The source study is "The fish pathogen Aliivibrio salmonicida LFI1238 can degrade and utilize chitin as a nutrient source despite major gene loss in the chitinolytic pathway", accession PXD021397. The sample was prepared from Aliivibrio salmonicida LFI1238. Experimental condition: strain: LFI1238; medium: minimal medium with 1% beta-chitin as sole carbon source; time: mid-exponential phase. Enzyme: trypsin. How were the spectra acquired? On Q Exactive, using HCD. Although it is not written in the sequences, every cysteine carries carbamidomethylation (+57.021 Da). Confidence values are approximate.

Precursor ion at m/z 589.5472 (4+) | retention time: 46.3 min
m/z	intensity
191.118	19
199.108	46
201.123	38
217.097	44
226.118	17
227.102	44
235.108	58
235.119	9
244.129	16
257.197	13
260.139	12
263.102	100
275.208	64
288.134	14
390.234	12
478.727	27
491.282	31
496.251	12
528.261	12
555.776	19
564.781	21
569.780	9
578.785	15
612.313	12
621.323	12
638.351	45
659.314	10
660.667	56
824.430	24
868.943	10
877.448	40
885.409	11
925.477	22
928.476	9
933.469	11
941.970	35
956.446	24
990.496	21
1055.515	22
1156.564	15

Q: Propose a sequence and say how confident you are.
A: FDLPEFERPEAVTWFTDKK [confident]

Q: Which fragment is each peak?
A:
| m/z | ion |
|---|---|
| 199.108 | int(PE-CO) |
| 201.123 | int(VT) |
| 227.102 | int(PE) |
| 235.108 | a2 |
| 244.129 | int(DK) |
| 257.197 | y2-H2O |
| 260.139 | int(TW-CO) |
| 263.102 | b2 |
| 275.208 | y2 |
| 288.134 | int(TW) |
| 390.234 | y3 |
| 491.282 | y4 |
| 621.323 | y5-NH3 |
| 638.351 | y5 |
| 659.314 | int(PEFER) |
| 660.667 | y16+++ |
| 824.430 | y6 |
| 868.943 | y14-NH3++ |
| 877.448 | y14++ |
| 925.477 | y7 |
| 941.970 | y15++ |
| 990.496 | y16++ |

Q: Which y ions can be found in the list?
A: y2, y3, y4, y5, y6, y7, y14, y15 and y16.

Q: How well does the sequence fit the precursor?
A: The expected m/z is 589.5469, making the error +0.6 ppm.

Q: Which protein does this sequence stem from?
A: Glutaredoxin 2 (grxB, B6EH64), residues 109 to 127.

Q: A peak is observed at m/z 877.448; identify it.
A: The ion y14++ accounts for m/z 877.448: the last 14 residues (FERPEAVTWFTDKK), charge 2+.